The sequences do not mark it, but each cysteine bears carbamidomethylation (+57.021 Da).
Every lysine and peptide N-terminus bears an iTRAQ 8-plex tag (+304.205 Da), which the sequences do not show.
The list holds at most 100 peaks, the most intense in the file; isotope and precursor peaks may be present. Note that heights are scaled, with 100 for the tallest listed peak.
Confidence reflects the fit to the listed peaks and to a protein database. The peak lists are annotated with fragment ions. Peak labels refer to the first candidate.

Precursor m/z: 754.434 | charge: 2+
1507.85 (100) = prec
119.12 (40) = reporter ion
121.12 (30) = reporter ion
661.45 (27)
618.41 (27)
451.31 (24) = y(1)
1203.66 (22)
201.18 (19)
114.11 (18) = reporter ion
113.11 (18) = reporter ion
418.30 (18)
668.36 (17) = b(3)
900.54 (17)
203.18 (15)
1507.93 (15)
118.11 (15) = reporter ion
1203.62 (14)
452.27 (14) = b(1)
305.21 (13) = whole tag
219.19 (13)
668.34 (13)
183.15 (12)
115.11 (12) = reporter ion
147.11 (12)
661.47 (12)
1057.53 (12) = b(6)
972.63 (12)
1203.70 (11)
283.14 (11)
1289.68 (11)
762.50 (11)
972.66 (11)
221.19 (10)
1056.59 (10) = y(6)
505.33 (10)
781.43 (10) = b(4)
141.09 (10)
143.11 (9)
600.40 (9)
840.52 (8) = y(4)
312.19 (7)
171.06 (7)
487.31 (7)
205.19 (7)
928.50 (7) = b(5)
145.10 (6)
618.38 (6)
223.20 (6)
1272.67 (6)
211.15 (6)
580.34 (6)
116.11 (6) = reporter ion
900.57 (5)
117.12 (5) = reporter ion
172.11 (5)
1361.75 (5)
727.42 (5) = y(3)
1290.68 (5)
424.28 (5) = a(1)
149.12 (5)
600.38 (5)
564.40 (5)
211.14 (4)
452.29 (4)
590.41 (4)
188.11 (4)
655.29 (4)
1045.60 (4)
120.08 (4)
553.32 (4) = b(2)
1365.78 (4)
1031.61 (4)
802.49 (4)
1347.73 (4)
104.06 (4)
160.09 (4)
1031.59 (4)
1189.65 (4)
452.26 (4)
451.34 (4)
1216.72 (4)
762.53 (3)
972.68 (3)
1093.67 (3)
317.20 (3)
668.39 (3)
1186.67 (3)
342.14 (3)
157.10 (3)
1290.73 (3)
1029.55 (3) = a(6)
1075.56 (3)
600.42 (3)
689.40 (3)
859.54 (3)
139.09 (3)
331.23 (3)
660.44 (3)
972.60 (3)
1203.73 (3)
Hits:
1. FTDLFEK (confidence 0.90)
PTMs: only the fixed ones | Chemical formula: C57[13C]14H110N14[15N]2O19 | Theoretical neutral mass: 1506.8544 Da | Cleavages seen: 6 of 6 | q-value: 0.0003 | From protein: Programmed cell death 6-interacting protein (Pdcd6ip, Q9WU78) | Protein positions: 351-357 | Observed mass: 1506.853 Da | Order not shown by the fragments: none

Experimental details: The origin of the sample is Mus musculus. Sample conditions: material: cultured fibroblast cells; time: 24 h treatment; medium: DMEM with 10% fetal bovine serum; mixed in run: normal NIH-3T3 and Ras-transformed NIH-3T3 cells treated with vehicle (DMSO), geldanamycin, PU-H71 or pochoxime A. Protease: trypsin. Data acquired on TripleTOF 5600.